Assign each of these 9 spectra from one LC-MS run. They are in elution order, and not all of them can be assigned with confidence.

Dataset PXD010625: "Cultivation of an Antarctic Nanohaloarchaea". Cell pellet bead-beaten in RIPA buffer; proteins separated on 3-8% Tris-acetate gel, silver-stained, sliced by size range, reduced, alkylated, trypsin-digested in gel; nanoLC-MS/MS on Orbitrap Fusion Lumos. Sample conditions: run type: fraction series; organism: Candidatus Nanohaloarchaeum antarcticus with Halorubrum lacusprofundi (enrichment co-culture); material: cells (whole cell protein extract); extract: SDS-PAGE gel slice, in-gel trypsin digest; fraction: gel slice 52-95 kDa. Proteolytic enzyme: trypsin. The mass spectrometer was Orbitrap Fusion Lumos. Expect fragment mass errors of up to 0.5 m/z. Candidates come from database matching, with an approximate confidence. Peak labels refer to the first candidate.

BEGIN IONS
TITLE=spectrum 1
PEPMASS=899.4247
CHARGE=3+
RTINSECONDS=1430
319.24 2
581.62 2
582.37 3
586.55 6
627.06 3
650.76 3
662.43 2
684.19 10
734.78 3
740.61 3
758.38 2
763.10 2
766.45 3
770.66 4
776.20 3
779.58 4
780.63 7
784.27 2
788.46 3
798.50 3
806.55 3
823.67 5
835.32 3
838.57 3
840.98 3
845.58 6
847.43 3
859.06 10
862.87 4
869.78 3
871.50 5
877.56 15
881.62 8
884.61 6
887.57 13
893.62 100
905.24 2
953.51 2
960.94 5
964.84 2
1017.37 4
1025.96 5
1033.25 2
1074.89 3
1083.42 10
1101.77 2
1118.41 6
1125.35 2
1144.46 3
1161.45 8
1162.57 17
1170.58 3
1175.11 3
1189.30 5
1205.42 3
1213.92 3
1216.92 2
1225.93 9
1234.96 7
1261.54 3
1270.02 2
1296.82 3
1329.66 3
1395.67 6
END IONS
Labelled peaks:
319.24	y3
684.19	y18+++
758.38	b7-NH3
779.58	y14++
788.46	y8
887.57	y9
960.94	y17++
1083.42	y19++
1161.45	y21-H2O++ or y21-NH3++
1225.93	y22-H2O++ or y22-NH3++
1395.67	b12
First choice: QVESSDEYAETREQRVPTAAEGSR as its M+1 isotope (0.90)
PTMs: none
Cleavages seen: 8 of 23
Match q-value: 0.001

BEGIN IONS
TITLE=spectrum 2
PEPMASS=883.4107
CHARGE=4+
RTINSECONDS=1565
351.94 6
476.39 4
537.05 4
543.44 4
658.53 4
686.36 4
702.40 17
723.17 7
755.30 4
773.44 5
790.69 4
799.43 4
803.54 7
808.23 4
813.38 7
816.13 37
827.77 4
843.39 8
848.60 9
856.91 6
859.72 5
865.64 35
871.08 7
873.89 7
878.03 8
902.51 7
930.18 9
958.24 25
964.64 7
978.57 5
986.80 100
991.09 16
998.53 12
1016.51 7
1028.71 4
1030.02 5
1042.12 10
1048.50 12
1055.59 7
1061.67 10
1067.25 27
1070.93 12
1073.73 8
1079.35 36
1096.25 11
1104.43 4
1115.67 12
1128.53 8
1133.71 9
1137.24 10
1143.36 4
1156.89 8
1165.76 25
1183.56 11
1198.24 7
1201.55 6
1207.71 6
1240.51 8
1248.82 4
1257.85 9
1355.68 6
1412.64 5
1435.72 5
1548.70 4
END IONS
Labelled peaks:
351.94	y6++
476.39	y4
702.40	y6
755.30	b9-H2O
773.44	b9
799.43	b19-H2O++
803.54	y7
808.23	b19++
813.38	b10-NH3
816.13	y15++
865.64	y16++
902.51	y8
958.24	y18++
986.80	y19++
991.09	y30+++
998.53	b12-H2O
1016.51	b12
1048.50	y32+++
1067.25	y33+++
1079.35	y21++
1096.25	y34+++
1183.56	b14-H2O
1201.55	b14
1240.51	b15-H2O
1257.85	y25++
1412.64	b17-H2O
First choice: EGGSGGDGRGAN(deam)GQGDGQGGQVGEERGTVVTPEITSR as its M+1 isotope (0.80); else other (0.20)

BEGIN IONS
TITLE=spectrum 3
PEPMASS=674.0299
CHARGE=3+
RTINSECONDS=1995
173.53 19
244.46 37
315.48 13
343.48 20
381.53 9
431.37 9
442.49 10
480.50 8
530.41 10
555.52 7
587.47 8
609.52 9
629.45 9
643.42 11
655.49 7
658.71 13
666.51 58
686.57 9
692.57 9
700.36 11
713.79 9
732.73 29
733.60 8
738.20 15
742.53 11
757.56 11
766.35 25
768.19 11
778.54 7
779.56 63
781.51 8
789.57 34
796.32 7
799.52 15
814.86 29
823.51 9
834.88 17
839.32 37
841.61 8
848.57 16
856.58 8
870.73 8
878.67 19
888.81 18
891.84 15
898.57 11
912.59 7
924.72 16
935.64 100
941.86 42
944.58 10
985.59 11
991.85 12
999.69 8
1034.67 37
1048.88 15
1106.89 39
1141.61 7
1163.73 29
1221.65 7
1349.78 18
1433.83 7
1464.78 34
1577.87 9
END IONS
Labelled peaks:
244.46	y2
343.48	b4
381.53	y3
442.49	b5
480.50	y4
555.52	b6
609.52	y5
666.51	y6
779.56	y7
789.57	y15++
839.32	y16++
856.58	b9
878.67	y8
888.81	y17++ or b18++
935.64	y9
985.59	b10
1034.67	y10
1141.61	b12
1163.73	y11
1349.78	y13
1464.78	y14
1577.87	y15
First choice: TAAVVIDGEEVGVIGEVHPK as its M+1 isotope (0.99)
PTMs: none
Cleavages seen: 14 of 19
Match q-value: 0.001

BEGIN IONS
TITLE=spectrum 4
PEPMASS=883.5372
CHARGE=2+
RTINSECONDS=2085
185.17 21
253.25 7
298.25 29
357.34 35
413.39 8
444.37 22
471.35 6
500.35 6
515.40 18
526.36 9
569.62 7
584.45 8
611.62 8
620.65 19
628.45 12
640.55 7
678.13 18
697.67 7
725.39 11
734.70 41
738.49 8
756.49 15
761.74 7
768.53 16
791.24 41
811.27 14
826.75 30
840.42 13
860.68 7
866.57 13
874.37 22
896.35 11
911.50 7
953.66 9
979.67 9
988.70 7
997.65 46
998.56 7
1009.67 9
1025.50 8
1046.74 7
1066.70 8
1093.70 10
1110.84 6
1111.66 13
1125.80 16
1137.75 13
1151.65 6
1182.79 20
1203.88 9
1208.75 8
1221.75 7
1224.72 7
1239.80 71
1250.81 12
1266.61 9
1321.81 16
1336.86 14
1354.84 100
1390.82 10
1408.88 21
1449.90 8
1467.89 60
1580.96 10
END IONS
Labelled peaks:
185.17	b2
298.25	b3
357.34	y3
444.37	y4
515.40	y5
526.36	b5
569.62	b11++
620.65	y12++
628.45	y6
640.55	b7
678.13	y13++
734.70	y14++
738.49	y7-H2O
756.49	y7
768.53	b8
791.24	y15++
826.75	y16++
866.57	y8-H2O
874.37	precursor-H2O++
979.67	y9-H2O
997.65	y9
998.56	y9 isotope
1009.67	b10
1125.80	y10
1137.75	b11
1182.79	y11
1221.75	y12-H2O
1239.80	y12
1250.81	b12
1321.81	b13
1336.86	y13-H2O
1354.84	y13
1390.82	b14-H2O
1408.88	b14
1449.90	y14-H2O
1467.89	y14
1580.96	y15
First choice: IAILDGGKLQQIASPLK as its M+1 isotope (0.99)
PTMs: none
Cleavages seen: 13 of 16
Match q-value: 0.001

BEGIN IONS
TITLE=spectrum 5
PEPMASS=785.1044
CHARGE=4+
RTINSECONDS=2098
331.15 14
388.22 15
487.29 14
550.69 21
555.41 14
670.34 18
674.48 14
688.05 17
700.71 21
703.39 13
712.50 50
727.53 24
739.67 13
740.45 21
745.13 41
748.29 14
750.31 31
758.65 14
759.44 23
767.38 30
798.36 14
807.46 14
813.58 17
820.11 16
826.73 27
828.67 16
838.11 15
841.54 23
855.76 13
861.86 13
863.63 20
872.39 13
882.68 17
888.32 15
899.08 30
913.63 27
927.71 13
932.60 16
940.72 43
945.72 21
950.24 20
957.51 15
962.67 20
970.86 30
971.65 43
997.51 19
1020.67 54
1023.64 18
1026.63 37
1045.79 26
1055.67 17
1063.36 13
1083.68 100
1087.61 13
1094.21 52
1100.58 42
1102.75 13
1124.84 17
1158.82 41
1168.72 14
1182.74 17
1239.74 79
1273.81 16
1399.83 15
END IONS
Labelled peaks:
555.41	y5
759.44	y7
888.32	y8
899.08	y25+++
913.63	y18++
950.24	b8
970.86	y19++
1020.67	y20++
1094.21	y21++
1100.58	y10
1124.84	b21++
1158.82	y22++
First choice: ELAEFAC(cam)EFVDDGRGPAGDPDEGFTVAHK as its M+1 isotope (0.99)
PTMs: carbamidomethylation on C7
Cleavages seen: 10 of 28
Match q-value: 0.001

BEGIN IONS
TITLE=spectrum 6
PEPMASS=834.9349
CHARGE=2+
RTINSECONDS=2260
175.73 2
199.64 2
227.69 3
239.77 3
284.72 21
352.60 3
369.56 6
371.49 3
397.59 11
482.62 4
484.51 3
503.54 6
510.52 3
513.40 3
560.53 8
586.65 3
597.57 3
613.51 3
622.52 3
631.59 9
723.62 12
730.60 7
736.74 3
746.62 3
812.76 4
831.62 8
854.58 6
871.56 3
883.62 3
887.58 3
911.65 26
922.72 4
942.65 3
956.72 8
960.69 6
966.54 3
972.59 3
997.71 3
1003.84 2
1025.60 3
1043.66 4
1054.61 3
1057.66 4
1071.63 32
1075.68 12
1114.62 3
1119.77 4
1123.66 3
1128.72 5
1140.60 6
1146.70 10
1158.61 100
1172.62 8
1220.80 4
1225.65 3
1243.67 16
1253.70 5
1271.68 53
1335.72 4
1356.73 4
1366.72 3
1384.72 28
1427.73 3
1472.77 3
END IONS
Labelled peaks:
369.56	a4
371.49	y3-H2O
397.59	b4
482.62	a5
503.54	y4
510.52	b5
560.53	y5
597.57	b6
723.62	y6
854.58	y7
911.65	y8
1054.61	y9-NH3
1071.63	y9
1140.60	y10-H2O
1158.61	y10
1253.70	y11-H2O
1271.68	y11
1366.72	y12-H2O
1384.72	y12
First choice: GLILLSC(cam)GMYGNTLR as its M+1 isotope (0.99)
PTMs: carbamidomethylation on C7
Cleavages seen: 9 of 14
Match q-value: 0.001

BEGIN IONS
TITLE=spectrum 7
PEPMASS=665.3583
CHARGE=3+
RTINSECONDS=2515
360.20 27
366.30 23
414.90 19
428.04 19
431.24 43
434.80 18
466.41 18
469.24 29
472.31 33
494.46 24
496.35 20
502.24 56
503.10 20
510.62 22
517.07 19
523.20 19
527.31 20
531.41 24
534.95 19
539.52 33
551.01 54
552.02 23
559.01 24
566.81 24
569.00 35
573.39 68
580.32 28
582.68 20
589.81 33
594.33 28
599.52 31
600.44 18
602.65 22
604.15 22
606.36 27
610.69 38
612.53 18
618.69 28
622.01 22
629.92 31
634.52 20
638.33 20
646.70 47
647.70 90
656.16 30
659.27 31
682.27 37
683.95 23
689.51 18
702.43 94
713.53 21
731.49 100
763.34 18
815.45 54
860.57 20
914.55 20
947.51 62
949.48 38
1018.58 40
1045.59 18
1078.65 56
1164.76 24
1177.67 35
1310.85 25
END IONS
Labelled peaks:
360.20	y3
431.24	y4
466.41	b10-H2O++
472.31	b5
502.24	y5
503.10	y5 isotope
573.39	y6
580.32	b12-H2O++
589.81	b12++
656.16	y13++
682.27	b7
702.43	y7
815.45	y8
914.55	y9
949.48	b10
1078.65	b11
1177.67	b12
1310.85	y13
First choice: ALTGEPLPAVEVLEAAAGRQ as its M+2 isotope (0.90)
PTMs: none
Cleavages seen: 10 of 19

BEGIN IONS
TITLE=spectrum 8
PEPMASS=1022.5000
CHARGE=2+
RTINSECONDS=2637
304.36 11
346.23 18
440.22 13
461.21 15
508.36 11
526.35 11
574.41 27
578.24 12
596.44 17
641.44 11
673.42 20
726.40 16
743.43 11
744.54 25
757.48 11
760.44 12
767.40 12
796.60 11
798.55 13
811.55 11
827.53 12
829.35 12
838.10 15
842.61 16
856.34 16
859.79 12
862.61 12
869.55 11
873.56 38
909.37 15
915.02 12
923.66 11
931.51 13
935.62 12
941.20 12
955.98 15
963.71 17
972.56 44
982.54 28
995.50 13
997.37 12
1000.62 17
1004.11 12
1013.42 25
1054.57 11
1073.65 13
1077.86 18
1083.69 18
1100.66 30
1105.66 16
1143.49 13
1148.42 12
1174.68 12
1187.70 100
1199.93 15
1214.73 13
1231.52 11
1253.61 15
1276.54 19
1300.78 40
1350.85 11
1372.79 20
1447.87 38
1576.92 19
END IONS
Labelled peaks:
346.23	y4
461.21	y5
574.41	y6
578.24	b5-H2O
596.44	b5
673.42	y7
743.43	b6
744.54	y8
856.34	b7
873.56	y9
972.56	y10
1054.57	b9-NH3
1100.66	y11
1187.70	y12
1300.78	y13
1447.87	y14
1576.92	y15
First choice: TSDYEFLSQVEAVIDAGAK as its M+1 isotope (0.99)
PTMs: none
Cleavages seen: 12 of 18
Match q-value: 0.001

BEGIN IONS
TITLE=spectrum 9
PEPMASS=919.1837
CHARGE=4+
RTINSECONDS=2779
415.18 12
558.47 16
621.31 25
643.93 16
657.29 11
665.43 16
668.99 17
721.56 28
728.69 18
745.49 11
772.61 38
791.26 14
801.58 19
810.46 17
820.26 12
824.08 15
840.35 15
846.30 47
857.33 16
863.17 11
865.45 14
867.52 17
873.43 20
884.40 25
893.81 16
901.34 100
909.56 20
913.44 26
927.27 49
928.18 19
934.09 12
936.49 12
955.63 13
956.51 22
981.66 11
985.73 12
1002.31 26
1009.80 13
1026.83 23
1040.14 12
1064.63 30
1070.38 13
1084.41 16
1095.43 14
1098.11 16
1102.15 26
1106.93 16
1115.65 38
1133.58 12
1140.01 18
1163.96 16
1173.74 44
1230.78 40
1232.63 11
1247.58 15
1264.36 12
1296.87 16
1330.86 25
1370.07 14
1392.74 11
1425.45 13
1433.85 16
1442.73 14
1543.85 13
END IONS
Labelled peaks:
558.47	y9++
665.43	y11++
801.58	y6
846.30	y14++
927.27	y15++
955.63	y8
956.51	y23+++
1064.63	b10
1115.65	y9
1230.78	y10
1370.07	y22++
1433.85	y23++
1442.73	y12
1543.85	y13
First choice: GVTIDIAHQEFDTDNYYFTIVDC(cam)PGHRDFVK as its M+1 isotope (0.90)
PTMs: carbamidomethylation on C23
Cleavages seen: 12 of 30
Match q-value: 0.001